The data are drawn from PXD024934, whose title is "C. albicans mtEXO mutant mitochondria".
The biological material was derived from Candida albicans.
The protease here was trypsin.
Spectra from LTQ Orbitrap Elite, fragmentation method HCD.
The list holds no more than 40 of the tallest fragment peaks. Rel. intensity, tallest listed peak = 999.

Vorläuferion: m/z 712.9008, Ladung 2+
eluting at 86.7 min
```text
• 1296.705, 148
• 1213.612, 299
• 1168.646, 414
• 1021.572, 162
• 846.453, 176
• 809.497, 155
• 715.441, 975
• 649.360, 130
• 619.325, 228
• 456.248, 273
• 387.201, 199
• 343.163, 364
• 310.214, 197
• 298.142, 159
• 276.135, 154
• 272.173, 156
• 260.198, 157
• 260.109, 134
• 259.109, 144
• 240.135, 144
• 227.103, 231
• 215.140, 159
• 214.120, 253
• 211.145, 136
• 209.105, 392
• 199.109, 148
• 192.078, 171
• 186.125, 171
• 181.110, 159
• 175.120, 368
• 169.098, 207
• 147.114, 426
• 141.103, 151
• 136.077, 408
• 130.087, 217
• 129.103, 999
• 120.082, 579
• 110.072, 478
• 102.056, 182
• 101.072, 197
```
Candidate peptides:
* KQFNTIEYLIR	99%
Elemental formula: C66H105N17O18; Monoisotopic mass: 1423.7823 Da; Precursor error: +3.3 ppm; Bonds covered: 5 of 10; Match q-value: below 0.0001; Taxon: Candida albicans; Precursor neutral mass: 1423.787 Da; Stretches of unproven order: N4-T5, I6-I10
Peaks accounted for:
immonium Q	101.072
immonium E	102.056
immonium F	120.082
immonium Y	136.077
y1	175.120
b2-NH3	240.135
b5	619.325
y8	1021.572
y9	1168.646
y10	1296.705